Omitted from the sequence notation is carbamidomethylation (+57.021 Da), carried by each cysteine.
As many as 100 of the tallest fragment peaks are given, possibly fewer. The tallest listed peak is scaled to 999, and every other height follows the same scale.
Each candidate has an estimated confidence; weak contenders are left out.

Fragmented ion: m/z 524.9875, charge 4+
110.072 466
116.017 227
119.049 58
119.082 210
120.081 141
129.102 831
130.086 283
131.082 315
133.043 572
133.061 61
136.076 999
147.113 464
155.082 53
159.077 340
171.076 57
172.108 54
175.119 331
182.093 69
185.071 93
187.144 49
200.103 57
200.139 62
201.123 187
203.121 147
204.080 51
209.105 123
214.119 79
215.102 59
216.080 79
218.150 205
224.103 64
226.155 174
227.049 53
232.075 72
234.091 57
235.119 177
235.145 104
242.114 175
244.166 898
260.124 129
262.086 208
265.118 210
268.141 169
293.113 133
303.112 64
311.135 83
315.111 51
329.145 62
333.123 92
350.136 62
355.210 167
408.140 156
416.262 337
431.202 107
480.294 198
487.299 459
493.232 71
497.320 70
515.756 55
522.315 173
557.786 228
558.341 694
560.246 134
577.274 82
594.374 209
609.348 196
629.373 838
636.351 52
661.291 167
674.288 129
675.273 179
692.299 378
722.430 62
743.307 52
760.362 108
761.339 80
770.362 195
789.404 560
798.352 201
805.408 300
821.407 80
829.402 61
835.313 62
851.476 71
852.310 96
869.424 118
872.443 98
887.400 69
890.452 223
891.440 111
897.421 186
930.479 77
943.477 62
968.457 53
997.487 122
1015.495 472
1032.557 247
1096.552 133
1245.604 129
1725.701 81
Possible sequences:
1. QRYEDCMVYERPDHAK: 0.99
Modifications: only the fixed ones
Molecular formula: C88H133N27O29S2
Calculated mass: 2095.9204 Da
Bond coverage: 8 of 15
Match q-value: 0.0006
Protein match: NADH dehydrogenase [ubiquinone] 1 beta subcomplex subunit 10 (LOC118263952, A0A2H1WLI3)
Protein positions: 90-105
Taxon: Spodoptera frugiperda
Observed mass: 2095.921 Da
Order taken from the database: Q1-E4, Y9-D13
Peak assignments: immonium Y at 136.076, y1-18 at 129.102, immonium C(cam) at 133.043, y8 at 1015.495, immonium H at 110.072, y1 at 147.113, b5 at 692.299, y1-17 at 130.086, y9^2 at 557.786, y2 at 218.150, y2-17 at 201.123, b5-17 at 675.273, b2-17 at 268.141, y3 at 355.210, internal-YED at 408.140, b4-17 at 560.246, y9-18 at 1096.552, b5-18 at 674.288, y10 at 1245.604, y8-18 at 997.487, b3-17 at 431.202, b4 at 577.274, b13-17 at 1725.701, y2-18 at 200.139

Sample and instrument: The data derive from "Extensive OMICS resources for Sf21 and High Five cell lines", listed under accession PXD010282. The study covers Spodoptera frugiperda and Trichoplusia ni. Sample conditions: strain: Sf21; material: cells; extract: tryptic peptides, high pH reversed-phase prefractionated; method: MaxQuant Andromeda peak list, HCD FTMS. Enzymatic digestion was performed using trypsin. Fragments with a clear isotope pattern were recalculated as singly charged ions.